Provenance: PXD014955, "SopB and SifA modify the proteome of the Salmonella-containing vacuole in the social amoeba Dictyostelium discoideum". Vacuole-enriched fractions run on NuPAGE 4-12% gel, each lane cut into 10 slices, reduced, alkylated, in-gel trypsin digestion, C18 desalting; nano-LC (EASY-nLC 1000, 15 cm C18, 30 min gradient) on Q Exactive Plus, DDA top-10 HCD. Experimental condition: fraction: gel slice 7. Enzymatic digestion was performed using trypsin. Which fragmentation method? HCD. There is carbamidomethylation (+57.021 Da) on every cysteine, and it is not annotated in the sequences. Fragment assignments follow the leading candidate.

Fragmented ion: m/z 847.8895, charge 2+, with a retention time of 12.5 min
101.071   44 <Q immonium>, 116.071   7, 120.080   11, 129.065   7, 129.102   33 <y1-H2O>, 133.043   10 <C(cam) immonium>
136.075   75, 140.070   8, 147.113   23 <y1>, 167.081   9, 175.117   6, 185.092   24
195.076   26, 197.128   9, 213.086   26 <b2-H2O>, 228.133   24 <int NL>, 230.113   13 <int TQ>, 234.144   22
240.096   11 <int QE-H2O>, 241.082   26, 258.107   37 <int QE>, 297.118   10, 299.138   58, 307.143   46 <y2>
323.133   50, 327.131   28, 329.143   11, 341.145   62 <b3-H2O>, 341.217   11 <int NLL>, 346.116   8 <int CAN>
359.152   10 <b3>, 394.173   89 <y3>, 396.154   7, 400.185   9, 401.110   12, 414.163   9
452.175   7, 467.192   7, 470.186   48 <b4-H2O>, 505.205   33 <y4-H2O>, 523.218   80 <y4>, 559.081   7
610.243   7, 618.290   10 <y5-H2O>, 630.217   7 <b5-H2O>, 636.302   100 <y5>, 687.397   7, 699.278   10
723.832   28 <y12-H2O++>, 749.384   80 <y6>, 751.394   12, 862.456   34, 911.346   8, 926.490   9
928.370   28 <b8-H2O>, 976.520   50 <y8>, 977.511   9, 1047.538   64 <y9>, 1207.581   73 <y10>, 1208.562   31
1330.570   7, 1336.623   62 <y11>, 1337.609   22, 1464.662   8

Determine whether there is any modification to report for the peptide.
None to report.

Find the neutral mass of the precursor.
The value is 1693.764 Da, the product of (m/z − 1.00728) and 2.

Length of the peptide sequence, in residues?
Peptide length = 14 residues.

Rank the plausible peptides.
ETQECANLLLESCK, almost certain

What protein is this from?
Gamma-soluble NSF attachment protein (snpC, Q9U9R7, Dictyostelium discoideum), residues 94 to 107.

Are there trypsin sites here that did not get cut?
Zero missed sites.

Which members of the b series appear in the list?
b3.

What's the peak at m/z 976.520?
mz=976.520; ion=y8; description=the last 8 residues (NLLLESCK), charge 1+